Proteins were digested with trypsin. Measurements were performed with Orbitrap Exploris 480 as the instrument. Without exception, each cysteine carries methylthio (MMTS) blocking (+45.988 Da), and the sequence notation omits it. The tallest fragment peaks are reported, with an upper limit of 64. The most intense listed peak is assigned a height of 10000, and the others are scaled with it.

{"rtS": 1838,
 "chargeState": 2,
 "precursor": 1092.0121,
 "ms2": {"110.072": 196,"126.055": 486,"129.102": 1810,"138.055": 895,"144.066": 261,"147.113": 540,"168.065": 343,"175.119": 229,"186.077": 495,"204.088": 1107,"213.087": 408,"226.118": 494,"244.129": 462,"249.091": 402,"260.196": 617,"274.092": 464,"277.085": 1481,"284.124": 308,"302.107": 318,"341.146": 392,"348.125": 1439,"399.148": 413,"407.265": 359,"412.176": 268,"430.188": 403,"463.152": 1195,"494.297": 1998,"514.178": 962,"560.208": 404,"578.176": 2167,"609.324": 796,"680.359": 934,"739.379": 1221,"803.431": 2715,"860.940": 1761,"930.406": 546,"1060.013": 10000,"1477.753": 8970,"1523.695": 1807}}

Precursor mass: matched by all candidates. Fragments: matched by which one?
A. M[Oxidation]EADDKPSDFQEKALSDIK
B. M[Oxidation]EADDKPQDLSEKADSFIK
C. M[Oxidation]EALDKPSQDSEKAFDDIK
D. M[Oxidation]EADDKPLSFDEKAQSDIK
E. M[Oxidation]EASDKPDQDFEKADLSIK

Option: B; peptide: M[Oxidation]EADDKPQDLSEKADSFIK. Matching the b and y ions to the spectrum gives 10 for A, 14 for B, 4 for C, 10 for D and 4 for E.

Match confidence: high
Fragment matches: y1 = 147.113, y2 = 260.196, y3 = 407.265, y4 = 494.297, y5 = 609.324, y6 = 680.359, y13 = 1477.753, y13 2+ = 739.379, y14 2+ = 803.431, y15 2+ = 860.940, b2 = 277.085, b3 = 348.125, b4 = 463.152, b5 = 578.176, y1-H2O = 129.102, b2-CH4SO = 213.087, b3-CH4SO = 284.124, b4-CH4SO = 399.148, b5-CH4SO = 514.178, a2 = 249.091, parent-CH4SO 2+ = 1060.013, PQ internal = 226.118, DK internal = 244.129, PQD internal = 341.146